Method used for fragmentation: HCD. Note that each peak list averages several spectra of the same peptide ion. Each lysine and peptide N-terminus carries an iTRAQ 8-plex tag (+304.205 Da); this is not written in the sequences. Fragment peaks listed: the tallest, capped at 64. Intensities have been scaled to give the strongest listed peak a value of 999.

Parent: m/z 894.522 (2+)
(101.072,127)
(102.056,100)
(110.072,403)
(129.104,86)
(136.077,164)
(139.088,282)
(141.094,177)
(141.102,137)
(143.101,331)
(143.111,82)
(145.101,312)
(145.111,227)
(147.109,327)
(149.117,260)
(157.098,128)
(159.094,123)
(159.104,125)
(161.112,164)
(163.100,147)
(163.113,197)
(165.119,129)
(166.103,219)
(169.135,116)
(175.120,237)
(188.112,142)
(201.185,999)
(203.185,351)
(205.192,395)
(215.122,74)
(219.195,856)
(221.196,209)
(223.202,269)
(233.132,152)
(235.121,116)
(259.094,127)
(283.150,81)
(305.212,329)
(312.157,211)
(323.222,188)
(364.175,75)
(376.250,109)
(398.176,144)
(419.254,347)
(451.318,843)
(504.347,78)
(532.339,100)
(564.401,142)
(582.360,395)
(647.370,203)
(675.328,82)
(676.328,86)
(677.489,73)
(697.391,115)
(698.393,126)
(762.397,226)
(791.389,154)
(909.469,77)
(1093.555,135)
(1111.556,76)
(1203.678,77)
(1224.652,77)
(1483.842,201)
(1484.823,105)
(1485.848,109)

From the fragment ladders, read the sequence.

The precursor m/z of 894.522 at charge 2+ translates to a neutral mass of 1787.029 Da.

From a start of water plus a proton (19.018), the y ions read from the C-terminal end:
y1 451.318: +432.300 = K(+304.21)
y2 564.401: +113.083 = L/I
y3 677.489: +113.088 = L/I
Last y ion to whole peptide (MH+): 1110.55 = a gap that this step does not resolve

b series read N-terminus first; origin at a proton (1.007):
b1 419.254: +418.247 = N with the terminal +304.21
b2 532.339: +113.085 = L/I
b3 647.370: +115.031 = D
b4 762.397: +115.027 = D
b5 909.469: +147.072 = F
b7 1111.556: +202.087 = a gap that fits A + M, or C + V, or T + T (order open)
b8 1224.652: +113.096 = L/I
Last b ion to MH+ minus water: 545.37 = a gap that fits K(+304.21) + L/I (order open)

Reading, N- to C-terminus: NLDDF{202.087}LLK (unresolved stretches are given as masses). Mass does not tell L from I, so L stands for either.

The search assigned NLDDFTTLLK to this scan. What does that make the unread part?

202.087: TT, 202.095 by calculation
Its calculated mass is 1787.029 Da, and the precursor gives 1787.029.

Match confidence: 99%
Ion assignments: 451.32 [y1], 564.40 [y2], 677.49 [y3], 419.25 [b1], 532.34 [b2], 647.37 [b3], 762.40 [b4], 909.47 [b5], 1111.56 [b7], 1224.65 [b8], 1093.56 [b7-H2O], 504.35 [a2], 305.21 [cleaved tag]